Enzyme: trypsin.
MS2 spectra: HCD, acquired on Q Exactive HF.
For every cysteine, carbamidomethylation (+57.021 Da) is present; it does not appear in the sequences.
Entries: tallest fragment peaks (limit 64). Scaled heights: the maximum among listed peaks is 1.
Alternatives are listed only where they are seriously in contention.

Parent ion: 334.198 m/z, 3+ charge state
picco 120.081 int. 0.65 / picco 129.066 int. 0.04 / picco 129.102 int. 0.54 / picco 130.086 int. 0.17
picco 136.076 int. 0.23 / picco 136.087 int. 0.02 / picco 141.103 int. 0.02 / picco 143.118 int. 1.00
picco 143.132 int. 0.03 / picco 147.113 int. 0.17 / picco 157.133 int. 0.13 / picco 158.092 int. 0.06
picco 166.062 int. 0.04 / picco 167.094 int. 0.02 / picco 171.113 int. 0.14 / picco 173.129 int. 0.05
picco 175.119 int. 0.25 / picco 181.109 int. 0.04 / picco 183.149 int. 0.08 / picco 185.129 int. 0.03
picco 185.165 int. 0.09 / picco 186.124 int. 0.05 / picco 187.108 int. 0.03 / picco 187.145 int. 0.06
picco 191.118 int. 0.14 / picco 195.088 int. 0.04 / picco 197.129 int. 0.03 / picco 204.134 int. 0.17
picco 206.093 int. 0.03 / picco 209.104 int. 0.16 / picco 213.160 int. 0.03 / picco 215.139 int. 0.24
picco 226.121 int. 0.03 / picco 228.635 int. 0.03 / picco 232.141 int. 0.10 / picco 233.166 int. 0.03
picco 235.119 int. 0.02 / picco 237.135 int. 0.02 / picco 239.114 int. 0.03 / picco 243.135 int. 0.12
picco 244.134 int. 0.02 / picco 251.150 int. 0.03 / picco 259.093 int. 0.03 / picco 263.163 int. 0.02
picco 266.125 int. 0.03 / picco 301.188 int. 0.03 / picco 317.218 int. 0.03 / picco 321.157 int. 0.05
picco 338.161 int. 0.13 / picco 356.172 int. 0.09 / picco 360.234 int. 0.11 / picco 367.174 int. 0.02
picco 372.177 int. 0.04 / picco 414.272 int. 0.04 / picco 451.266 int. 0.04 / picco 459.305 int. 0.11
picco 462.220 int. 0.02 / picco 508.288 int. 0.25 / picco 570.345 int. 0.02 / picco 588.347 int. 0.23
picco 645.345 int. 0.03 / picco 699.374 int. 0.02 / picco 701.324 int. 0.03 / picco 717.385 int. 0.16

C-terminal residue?
Residue: arginine (R).

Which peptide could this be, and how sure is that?
AVLEEVKGR (prob. 99%)

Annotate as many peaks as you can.
y1+ = 175.119, y2+ = 232.141, y3+ = 360.234, y4+ = 459.305, y5+ = 588.347, y6+ = 717.385, b2+ = 171.113, y1-NH3+ = 158.092, y5-H2O+ = 570.345, y6-H2O+ = 699.374, a2+ = 143.118, int. LEE = 372.177
Probable second peptide in the scan: HAFHGLYR, 3+, precursor 334.18. Ions: b2+ = 209.104, b3+ = 356.172, y3+ = 451.266, y4+ = 508.288, y5+ = 645.345